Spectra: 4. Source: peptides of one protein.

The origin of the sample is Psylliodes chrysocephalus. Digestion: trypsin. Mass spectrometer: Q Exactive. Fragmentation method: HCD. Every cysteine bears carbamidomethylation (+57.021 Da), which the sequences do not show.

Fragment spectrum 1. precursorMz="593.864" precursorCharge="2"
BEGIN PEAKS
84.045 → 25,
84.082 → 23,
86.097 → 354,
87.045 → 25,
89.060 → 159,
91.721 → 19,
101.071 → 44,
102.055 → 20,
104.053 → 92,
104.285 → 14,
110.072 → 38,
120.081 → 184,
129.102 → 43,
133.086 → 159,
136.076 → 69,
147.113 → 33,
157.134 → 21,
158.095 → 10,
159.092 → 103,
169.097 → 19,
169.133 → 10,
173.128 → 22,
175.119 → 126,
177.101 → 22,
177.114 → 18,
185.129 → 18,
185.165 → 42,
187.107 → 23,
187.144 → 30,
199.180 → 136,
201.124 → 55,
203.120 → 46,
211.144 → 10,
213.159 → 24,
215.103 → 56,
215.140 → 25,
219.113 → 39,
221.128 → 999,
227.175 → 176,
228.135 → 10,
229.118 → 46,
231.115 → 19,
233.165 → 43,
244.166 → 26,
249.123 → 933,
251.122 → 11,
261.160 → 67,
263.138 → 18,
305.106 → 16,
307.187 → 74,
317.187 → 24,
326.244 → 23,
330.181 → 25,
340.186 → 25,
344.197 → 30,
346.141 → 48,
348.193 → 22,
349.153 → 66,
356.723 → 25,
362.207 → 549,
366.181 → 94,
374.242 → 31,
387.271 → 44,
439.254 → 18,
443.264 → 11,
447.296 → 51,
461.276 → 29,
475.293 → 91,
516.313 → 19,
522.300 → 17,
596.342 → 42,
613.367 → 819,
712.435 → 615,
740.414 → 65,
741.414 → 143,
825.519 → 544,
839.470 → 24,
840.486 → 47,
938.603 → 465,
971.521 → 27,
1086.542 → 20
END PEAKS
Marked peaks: 175.12 -> y1 +R, 387.27 -> y3 +LV, 516.31 -> y4 +E, 613.37 -> y5 +P, 307.19 -> y5²⁺, 712.44 -> y6 +V, 356.72 -> y6²⁺, 825.52 -> y7 +I, 938.60 -> y8 +L, 249.12 -> b2 +TF, 362.21 -> b3 +L, 475.29 -> b4 +I, 158.10 -> y1-NH3, 596.34 -> y5-NH3, 231.12 -> b2-H2O, 344.20 -> b3-H2O, 221.13 -> a2, 447.30 -> a4, 185.17 -> internal IV-CO, 199.18 -> internal LI-CO, 213.16 -> internal IV, 227.18 -> internal LI, 233.17 -> internal FL-CO, 261.16 -> internal FL, 326.24 -> internal LIV, 340.19 -> internal PEL, 374.24 -> internal FLI, 439.25 -> internal IVPE, 84.05 -> Imm-E-H2O, 86.10 -> Imm-L/I, 102.06 -> Imm-E, 120.08 -> Imm-F
Top candidate: TFLIVPELVR
Confidence: 0.99

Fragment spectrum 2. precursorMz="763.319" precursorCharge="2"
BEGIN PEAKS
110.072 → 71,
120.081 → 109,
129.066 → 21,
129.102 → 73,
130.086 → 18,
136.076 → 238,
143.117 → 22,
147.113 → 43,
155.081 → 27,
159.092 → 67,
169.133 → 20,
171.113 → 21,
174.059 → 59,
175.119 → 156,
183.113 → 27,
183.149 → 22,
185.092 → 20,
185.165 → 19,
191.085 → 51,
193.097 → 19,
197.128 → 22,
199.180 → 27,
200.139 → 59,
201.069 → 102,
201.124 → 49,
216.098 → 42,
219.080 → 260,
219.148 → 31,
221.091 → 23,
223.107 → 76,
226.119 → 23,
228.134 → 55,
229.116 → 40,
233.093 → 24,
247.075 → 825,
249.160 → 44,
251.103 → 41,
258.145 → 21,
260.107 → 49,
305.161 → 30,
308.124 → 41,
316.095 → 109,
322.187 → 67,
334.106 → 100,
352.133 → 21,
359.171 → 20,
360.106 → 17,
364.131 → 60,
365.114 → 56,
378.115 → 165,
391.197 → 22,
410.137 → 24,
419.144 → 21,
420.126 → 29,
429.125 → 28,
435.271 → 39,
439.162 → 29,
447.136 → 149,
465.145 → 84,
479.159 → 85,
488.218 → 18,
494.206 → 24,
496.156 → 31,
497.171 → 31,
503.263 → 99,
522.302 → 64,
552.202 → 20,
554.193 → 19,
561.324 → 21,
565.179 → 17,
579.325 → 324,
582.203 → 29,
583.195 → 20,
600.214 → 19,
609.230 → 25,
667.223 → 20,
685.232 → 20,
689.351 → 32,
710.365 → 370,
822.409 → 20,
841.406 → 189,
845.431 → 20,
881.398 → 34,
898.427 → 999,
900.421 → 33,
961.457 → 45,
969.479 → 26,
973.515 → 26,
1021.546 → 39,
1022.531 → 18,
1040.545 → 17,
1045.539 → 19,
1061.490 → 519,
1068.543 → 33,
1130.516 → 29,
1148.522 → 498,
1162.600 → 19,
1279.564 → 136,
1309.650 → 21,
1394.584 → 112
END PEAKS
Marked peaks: 175.12 -> y1 +R, 322.19 -> y2 +F, 435.27 -> y3 +L, 522.30 -> y4 +S, 579.33 -> y5 +G, 710.37 -> y6 +M, 841.41 -> y7 +M, 898.43 -> y8 +G, 1061.49 -> y9 +Y, 1148.52 -> y10 +S, 1279.56 -> y11 +M, 1394.58 -> y12 +D, 247.08 -> b2 +MD, 378.12 -> b3 +M, 465.15 -> b4 +S, 685.23 -> b6 +YG, 305.16 -> y2-NH3, 881.40 -> y8-NH3, 1130.52 -> y10-H2O, 360.11 -> b3-H2O, 447.14 -> b4-H2O, 667.22 -> b6-H2O, 219.08 -> a2, 183.11 -> internal SL-H2O, 193.10 -> internal YG-CO, 201.12 -> internal SL, 221.09 -> internal YG, 223.11 -> internal SY-CO, 233.09 -> internal SY-H2O, 251.10 -> internal SY, 258.15 -> internal GSL, 308.12 -> internal SYG, 316.10 -> internal DMS-H2O, 334.11 -> internal DMS, 352.13 -> internal YGM, 439.16 -> internal MSYG, 497.17 -> internal DMSY, 120.08 -> Imm-F, 136.08 -> Imm-Y
Top candidate: MDMSYGMMGSLFR
Confidence: 0.99

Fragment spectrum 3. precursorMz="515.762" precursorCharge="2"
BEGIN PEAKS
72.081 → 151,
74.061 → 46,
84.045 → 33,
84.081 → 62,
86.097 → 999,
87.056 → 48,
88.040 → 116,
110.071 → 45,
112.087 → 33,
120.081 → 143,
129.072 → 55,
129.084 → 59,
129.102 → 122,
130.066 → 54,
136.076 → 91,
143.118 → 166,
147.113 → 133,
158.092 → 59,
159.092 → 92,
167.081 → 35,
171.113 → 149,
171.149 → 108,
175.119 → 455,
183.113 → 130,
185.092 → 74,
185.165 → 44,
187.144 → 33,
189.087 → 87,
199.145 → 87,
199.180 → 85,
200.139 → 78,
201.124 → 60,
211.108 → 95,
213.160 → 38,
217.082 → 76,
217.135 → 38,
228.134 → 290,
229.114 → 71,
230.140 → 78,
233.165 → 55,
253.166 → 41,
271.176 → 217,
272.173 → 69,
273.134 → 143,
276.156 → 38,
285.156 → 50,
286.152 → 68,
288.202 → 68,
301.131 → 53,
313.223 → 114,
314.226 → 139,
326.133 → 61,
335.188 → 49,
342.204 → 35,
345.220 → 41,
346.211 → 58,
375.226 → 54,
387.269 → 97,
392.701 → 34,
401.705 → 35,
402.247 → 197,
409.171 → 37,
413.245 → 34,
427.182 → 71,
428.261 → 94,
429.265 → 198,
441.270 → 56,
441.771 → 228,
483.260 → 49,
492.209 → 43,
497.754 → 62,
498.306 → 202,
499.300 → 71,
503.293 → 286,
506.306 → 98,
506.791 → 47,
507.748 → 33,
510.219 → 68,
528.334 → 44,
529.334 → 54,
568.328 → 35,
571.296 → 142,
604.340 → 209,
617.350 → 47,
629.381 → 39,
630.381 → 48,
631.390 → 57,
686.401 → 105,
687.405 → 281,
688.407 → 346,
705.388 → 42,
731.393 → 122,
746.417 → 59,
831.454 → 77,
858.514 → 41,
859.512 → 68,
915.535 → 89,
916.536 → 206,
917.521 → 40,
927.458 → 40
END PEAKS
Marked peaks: 175.12 -> y1 +R, 288.20 -> y2 +L, 345.22 -> y3 +G, 402.25 -> y4 +G, 503.29 -> y5 +T, 604.34 -> y6 +T, 705.39 -> y7 +T, 211.11 -> b2 +[-17.0265]-QV, 326.13 -> b3 +D, 427.18 -> b4 +T, 158.09 -> y1-NH3, 271.18 -> y2-NH3, 401.71 -> y8-H2O²⁺, 409.17 -> b4-H2O, 510.22 -> b5-H2O, 84.05 -> a1, 183.11 -> a2, 228.13 -> internal GGL, 72.08 -> Imm-V, 74.06 -> Imm-T, 86.10 -> Imm-L/I, 88.04 -> Imm-D, 112.09 -> Imm-R-NH3
Top candidate: [-17.0265]-QVDTTTGGLR
Confidence: 0.99

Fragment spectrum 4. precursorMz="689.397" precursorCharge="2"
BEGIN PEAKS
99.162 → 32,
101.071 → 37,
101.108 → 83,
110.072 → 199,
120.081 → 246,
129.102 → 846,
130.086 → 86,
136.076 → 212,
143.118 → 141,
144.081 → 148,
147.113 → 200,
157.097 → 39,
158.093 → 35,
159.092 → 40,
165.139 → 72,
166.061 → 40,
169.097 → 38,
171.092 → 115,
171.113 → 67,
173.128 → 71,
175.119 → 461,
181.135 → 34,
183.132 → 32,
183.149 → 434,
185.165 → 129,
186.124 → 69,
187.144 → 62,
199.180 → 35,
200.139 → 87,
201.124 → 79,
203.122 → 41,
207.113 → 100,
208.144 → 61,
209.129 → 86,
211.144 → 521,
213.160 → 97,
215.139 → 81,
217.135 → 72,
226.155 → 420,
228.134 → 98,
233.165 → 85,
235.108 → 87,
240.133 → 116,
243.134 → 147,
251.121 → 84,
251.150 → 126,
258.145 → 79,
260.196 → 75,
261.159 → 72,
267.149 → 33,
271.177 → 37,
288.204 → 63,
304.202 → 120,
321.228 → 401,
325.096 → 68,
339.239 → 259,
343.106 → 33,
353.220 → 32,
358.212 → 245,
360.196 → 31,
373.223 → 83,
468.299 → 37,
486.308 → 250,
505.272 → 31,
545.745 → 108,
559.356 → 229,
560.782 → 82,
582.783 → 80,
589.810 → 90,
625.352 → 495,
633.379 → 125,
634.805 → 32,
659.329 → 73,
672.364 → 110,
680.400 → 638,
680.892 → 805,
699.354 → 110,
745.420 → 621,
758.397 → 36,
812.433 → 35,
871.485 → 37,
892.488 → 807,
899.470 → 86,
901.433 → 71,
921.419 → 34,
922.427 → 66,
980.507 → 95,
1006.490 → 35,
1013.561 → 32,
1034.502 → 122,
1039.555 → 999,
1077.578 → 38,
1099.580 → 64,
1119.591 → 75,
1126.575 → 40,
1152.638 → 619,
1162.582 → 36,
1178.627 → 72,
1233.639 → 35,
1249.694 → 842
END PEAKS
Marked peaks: 175.12 -> y1 +R, 288.20 -> y2 +L, 559.36 -> y5 +GTI, 745.42 -> y7 +GE, 892.49 -> y8 +F, 1039.56 -> y9 +F, 1152.64 -> y10 +L, 1249.69 -> y11 +P, 625.35 -> y11²⁺, 226.16 -> b2 +KP, 339.24 -> b3 +L, 486.31 -> b4 +F, 633.38 -> b5 +F, 158.09 -> y1-NH3, 271.18 -> y2-NH3, 208.14 -> b2-H2O, 209.13 -> b2-NH3, 321.23 -> b3-H2O, 468.30 -> b4-H2O, 101.11 -> a1, 183.15 -> internal PL-CO, 187.14 -> internal TI-CO, 211.14 -> internal PL, 215.14 -> internal TI, 233.17 -> internal LF-CO, 261.16 -> internal LF, 358.21 -> internal PLF, 120.08 -> Imm-F
Top candidate: KPLFFGEGTILR
Confidence: 0.99

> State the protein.
Cytosolic purine 5'-nucleotidase (PSYICH_LOCUS2257, A0A9P0CLU3).

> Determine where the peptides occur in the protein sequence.
KPLFFGEGTILR (330-341), QVDTTTGGLR (342-351), TFLIVPELVR (406-415), MDMSYGMMGSLFR (468-480).

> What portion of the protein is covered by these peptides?
7%, that is 45 of 618 residues.